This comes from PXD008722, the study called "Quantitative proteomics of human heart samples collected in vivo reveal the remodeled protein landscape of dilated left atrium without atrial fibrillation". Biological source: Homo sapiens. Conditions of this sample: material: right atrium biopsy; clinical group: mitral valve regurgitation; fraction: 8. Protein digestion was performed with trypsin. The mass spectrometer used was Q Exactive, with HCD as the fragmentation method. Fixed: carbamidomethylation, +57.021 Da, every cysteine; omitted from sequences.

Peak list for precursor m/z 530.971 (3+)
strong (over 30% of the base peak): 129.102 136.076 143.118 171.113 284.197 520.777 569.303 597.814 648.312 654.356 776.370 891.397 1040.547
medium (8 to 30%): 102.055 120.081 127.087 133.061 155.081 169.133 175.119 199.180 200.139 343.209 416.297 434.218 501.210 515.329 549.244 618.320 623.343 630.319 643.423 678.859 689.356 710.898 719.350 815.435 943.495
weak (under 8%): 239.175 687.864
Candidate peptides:
1. AVLLGPPGAGKGTQ(+0.98)APR - good, 95%
Formula: C70H119N21O21 | Calculated monoisotopic mass: 1589.8889 Da | Matched intensity: 61% | Backbone bonds with an ion: 10 of 16 | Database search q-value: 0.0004 | From protein: Adenylate kinase 2, mitochondrial (AK2, P54819) | Species: Homo sapiens | Precursor neutral mass: 1589.891 Da
Labelled peaks: 597.81: y13 2+; 569.30: y12 2+; 143.12: a2; 1040.55: y11; 171.11: b2; 520.78: y11 2+; 654.36: y14 2+; 284.20: b3; 127.09: GP-CO internal; 155.08: GP internal; 175.12: y1; 943.50: y10; 630.32: y6; 815.44: y8; 710.90: y15 2+; 343.21: y3